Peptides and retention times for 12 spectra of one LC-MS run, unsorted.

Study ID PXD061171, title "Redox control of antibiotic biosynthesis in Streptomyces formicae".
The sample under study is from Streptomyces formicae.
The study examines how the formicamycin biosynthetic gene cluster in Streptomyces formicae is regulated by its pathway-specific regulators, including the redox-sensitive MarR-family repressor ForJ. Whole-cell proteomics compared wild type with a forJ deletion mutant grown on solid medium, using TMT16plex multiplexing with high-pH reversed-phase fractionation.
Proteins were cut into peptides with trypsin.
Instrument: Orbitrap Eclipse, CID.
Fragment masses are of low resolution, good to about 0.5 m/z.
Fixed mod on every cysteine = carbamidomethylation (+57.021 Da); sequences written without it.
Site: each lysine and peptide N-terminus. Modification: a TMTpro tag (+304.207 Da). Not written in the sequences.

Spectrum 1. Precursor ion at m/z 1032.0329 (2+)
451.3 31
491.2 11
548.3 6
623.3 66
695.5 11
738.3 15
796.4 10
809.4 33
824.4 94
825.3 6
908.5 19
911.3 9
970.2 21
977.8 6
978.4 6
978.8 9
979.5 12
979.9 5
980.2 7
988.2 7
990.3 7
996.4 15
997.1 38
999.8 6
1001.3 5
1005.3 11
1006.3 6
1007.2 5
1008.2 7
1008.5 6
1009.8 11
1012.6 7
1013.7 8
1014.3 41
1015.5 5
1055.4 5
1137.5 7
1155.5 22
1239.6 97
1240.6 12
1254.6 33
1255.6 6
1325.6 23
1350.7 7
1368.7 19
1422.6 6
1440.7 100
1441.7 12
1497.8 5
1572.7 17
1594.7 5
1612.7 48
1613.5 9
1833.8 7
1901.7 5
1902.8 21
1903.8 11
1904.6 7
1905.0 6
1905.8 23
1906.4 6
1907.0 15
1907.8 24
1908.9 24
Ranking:
* GEGFEPSFVADGDK | 99%
What each peak is: {"451.3": "y1", "491.2": "b2", "623.3": "y3", "695.5": "b4", "738.3": "y4", "796.4": "a5", "809.4": "y5", "824.4": "b5", "825.3": "b5 isotope", "908.5": "y6", "1008.5": "b7", "1055.4": "y7", "1137.5": "b8-H2O", "1155.5": "b8", "1239.6": "y9", "1240.6": "y9 isotope", "1254.6": "b9", "1255.6": "b9 isotope", "1325.6": "b10", "1350.7": "y10-H2O", "1368.7": "y10", "1422.6": "b11-H2O", "1440.7": "b11", "1441.7": "b11 isotope", "1572.7": "y12", "1594.7": "b13-H2O", "1612.7": "b13"}
Retention time: 73.1 min

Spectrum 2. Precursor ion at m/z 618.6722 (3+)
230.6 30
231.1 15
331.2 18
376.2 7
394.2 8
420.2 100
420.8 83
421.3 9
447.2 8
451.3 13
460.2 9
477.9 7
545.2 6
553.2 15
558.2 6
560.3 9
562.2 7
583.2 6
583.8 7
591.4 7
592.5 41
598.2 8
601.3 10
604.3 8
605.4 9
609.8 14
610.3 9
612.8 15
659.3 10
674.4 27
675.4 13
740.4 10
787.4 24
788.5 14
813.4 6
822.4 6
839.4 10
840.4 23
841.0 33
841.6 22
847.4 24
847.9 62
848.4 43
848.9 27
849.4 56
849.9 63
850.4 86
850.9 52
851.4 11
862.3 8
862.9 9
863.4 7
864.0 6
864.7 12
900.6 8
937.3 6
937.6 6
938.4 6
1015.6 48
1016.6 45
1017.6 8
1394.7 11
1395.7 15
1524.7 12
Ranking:
* AALGGLLDYTDERR | 99%
What each peak is: {"230.6": "y3++", "331.2": "y2", "376.2": "b1", "420.2": "y6++", "447.2": "b2", "451.3": "b7++", "460.2": "y3", "477.9": "y7++", "558.2": "y4-NH3", "560.3": "b3", "610.3": "y10-H2O++", "612.8": "parent-H2O+++", "659.3": "y5-NH3", "674.4": "b5", "675.4": "b5 isotope", "740.4": "y13++", "787.4": "b6", "788.5": "b6 isotope", "822.4": "y6-NH3", "839.4": "y6", "840.4": "b13++", "900.6": "b7", "937.3": "y7-NH3", "1015.6": "b8", "1394.7": "b11"}
Retention time: 76.9 min

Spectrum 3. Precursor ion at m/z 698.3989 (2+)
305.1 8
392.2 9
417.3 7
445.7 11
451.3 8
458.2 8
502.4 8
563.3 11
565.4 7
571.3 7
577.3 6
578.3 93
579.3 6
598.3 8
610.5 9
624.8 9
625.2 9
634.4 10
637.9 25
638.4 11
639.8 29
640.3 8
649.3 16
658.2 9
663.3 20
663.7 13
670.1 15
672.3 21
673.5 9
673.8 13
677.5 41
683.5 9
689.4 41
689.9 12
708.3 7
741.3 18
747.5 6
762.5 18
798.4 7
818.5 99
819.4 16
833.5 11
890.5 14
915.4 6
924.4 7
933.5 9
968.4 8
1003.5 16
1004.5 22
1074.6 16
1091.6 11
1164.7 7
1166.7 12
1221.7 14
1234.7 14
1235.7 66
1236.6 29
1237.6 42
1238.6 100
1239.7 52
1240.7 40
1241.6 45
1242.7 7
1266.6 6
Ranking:
* SADALAGLAFR | 99%
What each peak is: {"305.1": "y2-NH3", "392.2": "b1", "563.3": "y5", "578.3": "b3", "579.3": "b3 isotope", "634.4": "y6", "649.3": "b4", "689.4": "parent-H2O++", "747.5": "y7", "762.5": "b5", "818.5": "y8", "819.4": "y8 isotope", "833.5": "b6", "890.5": "b7", "915.4": "y9-H2O", "933.5": "y9", "1003.5": "b8", "1004.5": "y10", "1074.6": "b9", "1221.7": "b10"}
Retention time: 80.1 min

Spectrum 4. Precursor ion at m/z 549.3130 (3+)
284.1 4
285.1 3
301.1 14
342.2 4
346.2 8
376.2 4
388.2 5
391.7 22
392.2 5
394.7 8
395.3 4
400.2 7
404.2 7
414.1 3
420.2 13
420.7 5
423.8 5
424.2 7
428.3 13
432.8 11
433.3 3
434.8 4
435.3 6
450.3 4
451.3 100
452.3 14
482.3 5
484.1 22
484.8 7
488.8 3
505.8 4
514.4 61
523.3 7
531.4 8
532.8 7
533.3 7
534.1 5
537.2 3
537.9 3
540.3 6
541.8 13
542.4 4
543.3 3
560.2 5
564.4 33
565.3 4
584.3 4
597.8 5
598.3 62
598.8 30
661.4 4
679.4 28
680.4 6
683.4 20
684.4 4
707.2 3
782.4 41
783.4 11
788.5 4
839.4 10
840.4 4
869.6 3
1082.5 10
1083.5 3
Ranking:
* AFCVGQDLK | 99%
What each peak is: {"376.2": "b1", "391.7": "b4++", "404.2": "y4++", "420.2": "b5++", "432.8": "y5++", "451.3": "y1", "452.3": "y1 isotope", "482.3": "y6++", "484.1": "b6++", "523.3": "b2", "541.8": "b7++", "564.4": "y2", "565.3": "y2 isotope", "598.3": "b8++", "661.4": "y3-H2O", "679.4": "y3", "680.4": "y3 isotope", "683.4": "b3", "684.4": "b3 isotope", "782.4": "b4", "783.4": "b4 isotope", "839.4": "b5", "840.4": "b5 isotope", "1082.5": "b7", "1083.5": "b7 isotope"}
Retention time: 71.3 min

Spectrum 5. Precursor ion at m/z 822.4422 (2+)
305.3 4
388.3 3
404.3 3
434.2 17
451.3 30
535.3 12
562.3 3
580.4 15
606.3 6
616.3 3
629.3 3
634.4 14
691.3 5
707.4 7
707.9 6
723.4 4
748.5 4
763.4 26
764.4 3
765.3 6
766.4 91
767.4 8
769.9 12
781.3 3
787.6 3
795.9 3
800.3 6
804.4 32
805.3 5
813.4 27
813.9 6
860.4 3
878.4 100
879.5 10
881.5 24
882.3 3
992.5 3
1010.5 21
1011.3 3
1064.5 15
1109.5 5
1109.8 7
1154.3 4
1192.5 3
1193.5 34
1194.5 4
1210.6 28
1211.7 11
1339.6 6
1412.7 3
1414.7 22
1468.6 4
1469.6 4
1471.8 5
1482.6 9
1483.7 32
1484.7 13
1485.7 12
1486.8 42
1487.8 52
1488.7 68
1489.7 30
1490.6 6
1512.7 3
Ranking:
* ETVEDWEK | 99%
What each peak is: {"434.2": "b1", "451.3": "y1", "535.3": "b2", "562.3": "y2-H2O", "580.4": "y2", "606.3": "a3", "616.3": "b3-H2O", "634.4": "b3", "748.5": "y3-H2O", "763.4": "b4", "764.4": "b4 isotope", "766.4": "y3", "767.4": "y3 isotope", "813.4": "parent-H2O++", "860.4": "b5-H2O", "878.4": "b5", "879.5": "b5 isotope", "881.5": "y4", "882.3": "y4 isotope", "992.5": "y5-H2O", "1010.5": "y5", "1011.3": "y5 isotope", "1064.5": "b6", "1109.5": "y6", "1192.5": "y7-H2O", "1193.5": "b7", "1194.5": "b7 isotope", "1210.6": "y7", "1211.7": "y7 isotope"}
Retention time: 62.3 min

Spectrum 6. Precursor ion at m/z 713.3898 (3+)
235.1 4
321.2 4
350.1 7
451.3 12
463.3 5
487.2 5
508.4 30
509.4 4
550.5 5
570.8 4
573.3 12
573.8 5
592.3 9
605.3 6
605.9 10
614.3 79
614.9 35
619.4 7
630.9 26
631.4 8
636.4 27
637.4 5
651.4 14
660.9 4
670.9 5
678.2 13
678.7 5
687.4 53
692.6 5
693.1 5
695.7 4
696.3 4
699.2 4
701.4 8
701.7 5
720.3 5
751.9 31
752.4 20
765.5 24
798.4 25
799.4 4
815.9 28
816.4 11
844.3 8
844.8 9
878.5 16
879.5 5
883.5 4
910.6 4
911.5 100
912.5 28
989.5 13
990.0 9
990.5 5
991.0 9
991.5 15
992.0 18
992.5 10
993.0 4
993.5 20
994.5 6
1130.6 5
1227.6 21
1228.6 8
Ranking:
* SCVFIPHDLEQGK | 99%
What each peak is: {"451.3": "y1", "508.4": "y2", "509.4": "y2 isotope", "573.3": "b7++", "605.3": "y8-H2O++", "614.3": "y8++", "619.4": "y3-NH3", "630.9": "b8++", "636.4": "y3", "637.4": "y3 isotope", "651.4": "b3", "670.9": "y9++", "687.4": "b9++", "751.9": "b10++", "765.5": "y4", "798.4": "b4", "799.4": "b4 isotope", "815.9": "b11++", "844.8": "b12++", "878.5": "y5", "879.5": "y5 isotope", "911.5": "b5", "912.5": "b5 isotope", "993.5": "y6", "994.5": "y6 isotope", "1130.6": "y7", "1227.6": "y8", "1228.6": "y8 isotope"}
Retention time: 70.1 min

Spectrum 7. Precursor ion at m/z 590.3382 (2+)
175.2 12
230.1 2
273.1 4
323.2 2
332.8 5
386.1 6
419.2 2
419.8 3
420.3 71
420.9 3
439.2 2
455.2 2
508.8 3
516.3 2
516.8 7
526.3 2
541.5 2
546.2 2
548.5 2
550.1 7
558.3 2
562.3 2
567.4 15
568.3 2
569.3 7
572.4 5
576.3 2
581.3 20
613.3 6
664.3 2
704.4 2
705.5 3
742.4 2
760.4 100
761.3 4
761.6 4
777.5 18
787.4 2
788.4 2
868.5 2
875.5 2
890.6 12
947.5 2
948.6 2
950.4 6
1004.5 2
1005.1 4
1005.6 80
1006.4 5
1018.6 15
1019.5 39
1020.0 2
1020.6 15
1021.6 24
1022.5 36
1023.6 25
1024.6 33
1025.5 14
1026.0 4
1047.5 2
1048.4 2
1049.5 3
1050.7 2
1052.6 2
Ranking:
* DFPILDR | 99%
What each peak is: {"175.2": "y1", "273.1": "y2-NH3", "386.1": "y3-NH3", "420.3": "b1", "567.4": "b2", "568.3": "b2 isotope", "581.3": "parent-H2O++", "613.3": "y5", "742.4": "y6-H2O", "760.4": "y6", "761.3": "y6 isotope", "777.5": "b4", "890.6": "b5", "1005.6": "b6", "1006.4": "b6 isotope"}
Retention time: 76.2 min

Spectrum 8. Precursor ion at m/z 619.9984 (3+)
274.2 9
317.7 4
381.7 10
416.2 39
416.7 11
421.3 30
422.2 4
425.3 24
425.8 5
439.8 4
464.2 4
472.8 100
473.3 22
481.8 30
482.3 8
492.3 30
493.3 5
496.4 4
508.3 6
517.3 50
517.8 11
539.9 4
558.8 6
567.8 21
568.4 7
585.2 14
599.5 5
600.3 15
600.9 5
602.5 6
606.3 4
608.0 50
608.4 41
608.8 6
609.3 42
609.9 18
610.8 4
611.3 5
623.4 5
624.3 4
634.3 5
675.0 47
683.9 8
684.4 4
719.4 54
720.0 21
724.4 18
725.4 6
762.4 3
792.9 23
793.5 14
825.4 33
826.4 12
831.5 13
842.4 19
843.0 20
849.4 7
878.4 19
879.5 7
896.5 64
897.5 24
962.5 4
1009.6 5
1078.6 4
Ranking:
* GSGQQSIATTMAFVR | 99%
What each peak is: {"274.2": "y2", "421.3": "y3", "422.2": "y3 isotope", "425.3": "b6++", "472.8": "b7-H2O++", "481.8": "b7++", "492.3": "y4", "493.3": "y4 isotope", "508.3": "b8-H2O++", "517.3": "b8++", "558.8": "b9-H2O++", "567.8": "b9++", "609.3": "b10-H2O++", "623.4": "y5", "634.3": "b4", "675.0": "b11-H2O++", "683.9": "b11++", "719.4": "b12++", "724.4": "y6", "725.4": "y6 isotope", "762.4": "b5", "792.9": "b13++", "825.4": "y7", "826.4": "y7 isotope", "831.5": "b6-H2O", "842.4": "b14++", "849.4": "b6", "878.4": "y8-H2O", "879.5": "y8-H2O isotope", "896.5": "y8", "897.5": "y8 isotope", "962.5": "b7", "1009.6": "y9", "1078.6": "y10-H2O"}
Retention time: 73.1 min

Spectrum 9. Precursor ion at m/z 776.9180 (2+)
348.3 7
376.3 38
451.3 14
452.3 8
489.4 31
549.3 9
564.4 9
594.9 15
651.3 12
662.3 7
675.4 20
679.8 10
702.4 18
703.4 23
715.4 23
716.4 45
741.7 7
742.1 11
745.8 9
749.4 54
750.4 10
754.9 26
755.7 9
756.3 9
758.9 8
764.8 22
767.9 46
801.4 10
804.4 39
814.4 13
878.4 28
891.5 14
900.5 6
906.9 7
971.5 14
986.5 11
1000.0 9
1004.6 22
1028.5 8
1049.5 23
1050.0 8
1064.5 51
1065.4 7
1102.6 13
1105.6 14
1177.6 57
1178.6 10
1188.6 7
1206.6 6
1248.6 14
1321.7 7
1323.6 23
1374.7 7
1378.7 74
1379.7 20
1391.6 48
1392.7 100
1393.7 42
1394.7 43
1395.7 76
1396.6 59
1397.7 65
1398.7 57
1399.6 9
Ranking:
* ALWESLTTGDR | 99%
What each peak is: {"348.3": "a1", "376.3": "b1", "489.4": "b2", "549.3": "y5", "662.3": "y6", "675.4": "b3", "749.4": "y7", "750.4": "y7 isotope", "767.9": "parent-H2O++", "804.4": "b4", "878.4": "y8", "891.5": "b5", "986.5": "b6-H2O", "1004.6": "b6", "1064.5": "y9", "1065.4": "y9 isotope", "1105.6": "b7", "1177.6": "y10", "1178.6": "y10 isotope", "1188.6": "b8-H2O", "1206.6": "b8", "1378.7": "b10", "1379.7": "b10 isotope"}
Retention time: 82.8 min

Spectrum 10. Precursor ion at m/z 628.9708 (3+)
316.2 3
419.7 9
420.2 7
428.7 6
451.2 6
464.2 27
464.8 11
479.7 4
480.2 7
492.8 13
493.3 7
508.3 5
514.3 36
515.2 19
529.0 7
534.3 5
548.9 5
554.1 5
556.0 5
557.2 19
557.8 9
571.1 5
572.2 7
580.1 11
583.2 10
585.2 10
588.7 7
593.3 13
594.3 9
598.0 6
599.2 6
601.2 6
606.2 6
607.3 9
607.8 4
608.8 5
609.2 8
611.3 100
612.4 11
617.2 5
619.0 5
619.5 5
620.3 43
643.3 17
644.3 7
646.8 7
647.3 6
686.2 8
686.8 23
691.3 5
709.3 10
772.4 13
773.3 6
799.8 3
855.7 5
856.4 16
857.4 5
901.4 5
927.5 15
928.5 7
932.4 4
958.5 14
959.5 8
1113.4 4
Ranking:
* MDASFAGEEEPELR | 99%
What each peak is: {"451.2": "y7++", "464.2": "b6++", "479.7": "y8++", "492.8": "b7++", "514.3": "y4", "557.2": "b8++", "588.7": "y10++", "643.3": "y5", "644.3": "y5 isotope", "686.8": "b10++", "691.3": "b4-H2O", "709.3": "b4", "772.4": "y6", "773.3": "y6 isotope", "856.4": "b5 or b13++", "901.4": "y7", "927.5": "b6", "928.5": "b6 isotope", "958.5": "y8", "959.5": "y8 isotope", "1113.4": "b8"}
Retention time: 68.4 min

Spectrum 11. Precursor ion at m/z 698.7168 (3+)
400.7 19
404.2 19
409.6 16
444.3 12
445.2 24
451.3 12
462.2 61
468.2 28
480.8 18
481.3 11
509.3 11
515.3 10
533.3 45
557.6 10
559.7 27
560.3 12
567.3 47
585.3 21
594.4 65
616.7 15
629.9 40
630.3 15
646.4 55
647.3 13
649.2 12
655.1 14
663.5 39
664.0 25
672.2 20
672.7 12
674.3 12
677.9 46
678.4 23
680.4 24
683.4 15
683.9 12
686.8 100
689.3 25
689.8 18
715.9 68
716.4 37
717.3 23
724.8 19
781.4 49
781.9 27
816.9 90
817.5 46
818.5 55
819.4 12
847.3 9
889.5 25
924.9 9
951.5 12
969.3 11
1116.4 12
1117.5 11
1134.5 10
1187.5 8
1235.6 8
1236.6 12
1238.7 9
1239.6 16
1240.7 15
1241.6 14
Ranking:
* VELTAAAGTSATALADTAR | 99%
What each peak is: {"404.2": "b1", "445.2": "y9++ or y4-NH3", "462.2": "y4", "515.3": "b2-H2O or y5-H2O", "533.3": "y5 or b2", "560.3": "b9++", "594.4": "b10-H2O++ or y13-H2O++", "629.9": "b11-H2O++ or y14-H2O++", "646.4": "y6 or b3", "674.3": "y15++", "680.4": "b12-H2O++", "689.3": "b12++", "715.9": "b13-H2O++ or y16-H2O++", "717.3": "y7", "724.8": "y16++ or b13++", "781.4": "y17++ or b14++", "816.9": "b15++", "818.5": "b5 or y8", "889.5": "y9 or b6", "924.9": "b17++", "951.5": "b18-H2O++", "1134.5": "y12"}
Retention time: 72.7 min

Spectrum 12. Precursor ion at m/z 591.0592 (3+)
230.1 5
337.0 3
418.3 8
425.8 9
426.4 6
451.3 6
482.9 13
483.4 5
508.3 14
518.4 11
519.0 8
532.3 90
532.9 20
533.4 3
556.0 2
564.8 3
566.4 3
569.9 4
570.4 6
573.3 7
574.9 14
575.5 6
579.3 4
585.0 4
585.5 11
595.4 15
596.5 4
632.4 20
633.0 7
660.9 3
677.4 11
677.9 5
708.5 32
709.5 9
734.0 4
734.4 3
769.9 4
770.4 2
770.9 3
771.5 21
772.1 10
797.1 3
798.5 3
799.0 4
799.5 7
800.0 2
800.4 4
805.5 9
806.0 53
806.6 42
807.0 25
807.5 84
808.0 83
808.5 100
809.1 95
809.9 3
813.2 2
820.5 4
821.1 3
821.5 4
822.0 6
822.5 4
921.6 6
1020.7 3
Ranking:
* LKNVLSGK | 99%
What each peak is: {"418.3": "b1", "425.8": "b2++", "451.3": "y1", "482.9": "b3++", "508.3": "y2", "532.3": "b4++", "595.4": "y3", "596.5": "y3 isotope", "632.4": "b6++", "677.4": "y7++", "708.5": "y4", "709.5": "y4 isotope", "807.5": "y5", "921.6": "y6"}
Retention time: 71.0 min